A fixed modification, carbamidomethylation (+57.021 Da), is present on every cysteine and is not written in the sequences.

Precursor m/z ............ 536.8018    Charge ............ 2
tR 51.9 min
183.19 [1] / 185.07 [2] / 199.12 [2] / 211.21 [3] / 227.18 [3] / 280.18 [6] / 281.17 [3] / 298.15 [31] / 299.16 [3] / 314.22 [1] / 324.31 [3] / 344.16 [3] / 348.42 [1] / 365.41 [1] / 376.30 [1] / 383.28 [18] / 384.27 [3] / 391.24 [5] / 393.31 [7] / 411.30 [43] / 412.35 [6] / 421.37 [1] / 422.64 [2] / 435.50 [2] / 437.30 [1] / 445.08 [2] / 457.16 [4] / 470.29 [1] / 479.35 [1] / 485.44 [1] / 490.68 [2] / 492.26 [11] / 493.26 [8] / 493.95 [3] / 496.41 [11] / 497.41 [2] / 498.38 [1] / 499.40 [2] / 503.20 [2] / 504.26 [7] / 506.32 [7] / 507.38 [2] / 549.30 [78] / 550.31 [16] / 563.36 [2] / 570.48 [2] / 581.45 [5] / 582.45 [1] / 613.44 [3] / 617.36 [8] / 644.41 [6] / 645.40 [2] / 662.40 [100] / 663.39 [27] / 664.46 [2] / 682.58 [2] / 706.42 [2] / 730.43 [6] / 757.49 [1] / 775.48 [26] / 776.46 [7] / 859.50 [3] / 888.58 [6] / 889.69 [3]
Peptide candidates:
* SPLIIGTSER | secure, 99%
Modifications: none; Calculated mass: 1071.5924 Da; Explained intensity: 80%; Cleavages seen: 6 of 9; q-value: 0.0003; Source protein: Fructose-bisphosphate aldolase (fba, Q602D6); Position in protein: 43-52
Ion assignments:
662.40 → y6
549.30 → y5
411.30 → b4
298.15 → b3
663.39 → y6 isotope
775.48 → y7
383.28 → a4
550.31 → y5 isotope
496.41 → a5
492.26 → y4
506.32 → b5-H2O
393.31 → b4-H2O
776.46 → y7 isotope
412.35 → b4 isotope
888.58 → y8
280.18 → b3-H2O
644.41 → y6-H2O
391.24 → y3
581.45 → b6
889.69 → y8 isotope
507.38 → b5-H2O isotope
582.45 → b6 isotope

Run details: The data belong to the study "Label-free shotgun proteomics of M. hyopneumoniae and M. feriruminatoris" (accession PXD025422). The study covers Mesomycoplasma hyopneumoniae 232 and Mycoplasma feriruminatoris. Sample conditions: strain: 232; material: cells; medium: Hayflick medium without glucose with 0.5% sodium pyruvate; time: 48 h growth. Protease: trypsin. For these measurements the instrument was LTQ Orbitrap Velos and fragmentation was done by CID. Fragments were measured at unit resolution, so match them within 0.5 m/z.